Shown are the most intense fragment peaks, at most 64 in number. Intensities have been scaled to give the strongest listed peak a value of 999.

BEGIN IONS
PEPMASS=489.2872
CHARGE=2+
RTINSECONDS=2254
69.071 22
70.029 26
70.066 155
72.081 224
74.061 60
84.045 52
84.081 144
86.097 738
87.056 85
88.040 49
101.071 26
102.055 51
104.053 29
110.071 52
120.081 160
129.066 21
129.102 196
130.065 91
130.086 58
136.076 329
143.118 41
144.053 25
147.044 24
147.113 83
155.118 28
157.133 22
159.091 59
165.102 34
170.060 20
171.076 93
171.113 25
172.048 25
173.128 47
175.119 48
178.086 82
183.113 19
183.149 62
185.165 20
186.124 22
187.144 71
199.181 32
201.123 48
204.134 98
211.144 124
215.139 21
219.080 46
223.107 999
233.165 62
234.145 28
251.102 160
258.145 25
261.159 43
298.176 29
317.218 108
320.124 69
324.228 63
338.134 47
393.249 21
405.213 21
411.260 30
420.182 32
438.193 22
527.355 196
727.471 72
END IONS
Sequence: SYSLPLLGK 99%
Monoisotopic mass: 976.5593 Da
Bond coverage: 6 of 8
Taxon: Aliivibrio salmonicida
Neutral mass: 976.560 Da
Residues whose order the peaks leave open: S1-Y2, P5-L6
Peaks accounted for:
ion	m/z
y1 +K	147.11
y2 +G	204.13
y3 +L	317.22
y5 +PL	527.36
y7 +SL	727.47
b2 +SY	251.10
b3 +S	338.13
y1-H2O	129.10
y1-NH3	130.09
y2-H2O	186.12
b3-H2O	320.12
a2	223.11
internal LG-CO	143.12
internal LG	171.11
internal SL-CO	173.13
internal SL-H2O	183.11
internal LP-CO	183.15
internal SL	201.12
internal LP	211.14
internal SLP	298.18
internal LPL	324.23
internal SLPL	411.26
imm P	70.07
imm K-NH3	84.08
imm L/I	86.10
imm Y	136.08

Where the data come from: Sampled organism(s): Aliivibrio salmonicida LFI1238. The sample: strain: LFI1238; medium: minimal medium with 1% beta-chitin as sole carbon source; time: mid-exponential phase. Enzyme used for proteolysis: trypsin. Mass spectrometer: Q Exactive. Fragmentation method: HCD.